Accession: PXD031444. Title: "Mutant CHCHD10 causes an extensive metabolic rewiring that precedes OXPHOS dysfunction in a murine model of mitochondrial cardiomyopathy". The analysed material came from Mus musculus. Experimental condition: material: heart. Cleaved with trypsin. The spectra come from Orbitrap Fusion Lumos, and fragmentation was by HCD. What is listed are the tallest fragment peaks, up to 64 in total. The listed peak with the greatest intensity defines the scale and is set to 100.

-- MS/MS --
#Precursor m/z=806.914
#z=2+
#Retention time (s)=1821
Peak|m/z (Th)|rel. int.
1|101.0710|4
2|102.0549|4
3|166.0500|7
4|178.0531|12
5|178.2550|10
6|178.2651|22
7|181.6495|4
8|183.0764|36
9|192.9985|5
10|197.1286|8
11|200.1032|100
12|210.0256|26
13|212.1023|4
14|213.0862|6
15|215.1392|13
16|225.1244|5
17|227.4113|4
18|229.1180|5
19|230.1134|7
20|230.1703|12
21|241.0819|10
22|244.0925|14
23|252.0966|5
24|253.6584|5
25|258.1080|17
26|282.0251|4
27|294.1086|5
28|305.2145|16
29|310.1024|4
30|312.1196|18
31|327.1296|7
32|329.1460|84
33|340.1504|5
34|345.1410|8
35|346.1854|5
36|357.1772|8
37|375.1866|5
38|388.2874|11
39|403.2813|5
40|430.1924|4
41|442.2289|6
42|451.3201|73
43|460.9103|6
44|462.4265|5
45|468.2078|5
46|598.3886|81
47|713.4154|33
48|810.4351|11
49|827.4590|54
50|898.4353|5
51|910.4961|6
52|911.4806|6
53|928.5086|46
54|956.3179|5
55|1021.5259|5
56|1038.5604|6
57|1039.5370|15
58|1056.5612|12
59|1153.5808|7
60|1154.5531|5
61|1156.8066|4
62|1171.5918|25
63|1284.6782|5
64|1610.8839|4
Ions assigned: [(200.1032, "b2"), (329.1460, "b3"), (598.3886, "y2"), (451.3201, "y1"), (827.4590, "y4"), (928.5086, "y5"), (183.0764, "b2-NH3"), (713.4154, "y3"), (1171.5918, "y7"), (312.1196, "b3-NH3"), (258.1080, "QE internal"), (305.2145, "intact tag"), (1039.5370, "y6-NH3"), (244.0925, "DQ internal"), (1056.5612, "y6"), (810.4351, "y4-NH3"), (345.1410, "DQT internal"), (357.1772, "IDQ internal"), (1153.5808, "y7-H2O"), (327.1296, "DQT-H2O internal"), (230.1134, "QT internal"), (910.4961, "y5-H2O"), (911.4806, "y5-NH3"), (442.2289, "b4"), (1038.5604, "y6-H2O"), (1284.6782, "y8"), (229.1180, "ID internal"), (102.0549, "E immonium"), (101.0710, "Q immonium"), (212.1023, "QT-H2O internal")]
Interpretation: AQEIDQTNDFK[TMTpro] (confidence 0.99)
Intensity explained: 75%
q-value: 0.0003
Source protein: Isovaleryl-CoA dehydrogenase, mitochondrial (Ivd, Q9JHI5)
Protein positions: 66-76
Organism: Mus musculus
Precursor neutral mass: 1611.813 Da
Residues the ladder does not order: A1-Q2